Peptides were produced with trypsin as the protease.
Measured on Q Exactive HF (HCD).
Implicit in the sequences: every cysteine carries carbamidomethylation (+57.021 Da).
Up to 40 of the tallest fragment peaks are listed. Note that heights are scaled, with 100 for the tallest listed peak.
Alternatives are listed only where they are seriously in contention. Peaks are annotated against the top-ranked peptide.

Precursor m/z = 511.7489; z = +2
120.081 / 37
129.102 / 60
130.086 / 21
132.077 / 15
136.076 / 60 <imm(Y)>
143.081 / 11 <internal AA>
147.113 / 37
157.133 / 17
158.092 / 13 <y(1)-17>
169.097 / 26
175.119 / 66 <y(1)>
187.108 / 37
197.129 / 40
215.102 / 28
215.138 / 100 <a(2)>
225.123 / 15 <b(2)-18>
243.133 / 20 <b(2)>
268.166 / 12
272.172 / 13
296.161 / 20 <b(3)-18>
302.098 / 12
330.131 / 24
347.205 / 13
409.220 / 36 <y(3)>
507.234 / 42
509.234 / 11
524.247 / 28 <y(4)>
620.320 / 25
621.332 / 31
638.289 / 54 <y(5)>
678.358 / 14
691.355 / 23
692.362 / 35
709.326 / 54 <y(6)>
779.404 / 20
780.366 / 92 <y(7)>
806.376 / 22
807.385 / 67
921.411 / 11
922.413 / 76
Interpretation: ELAANDYAR
Confidence in the match: firm, 99%
Alternative assignments: n/a
Modifications: none
Chemical formula: C43H67N13O16
Precursor mass error: +0.4 ppm
Explained intensity: 42%
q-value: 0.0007
Likely co-fragmented peptide: VDDALCATR (2+, m/z 510.74): b(2) 215.102, b(3) 330.131, y(3) 347.205, y(4) 507.234, y(5) 620.320, y(6) 691.355, y(8) 921.411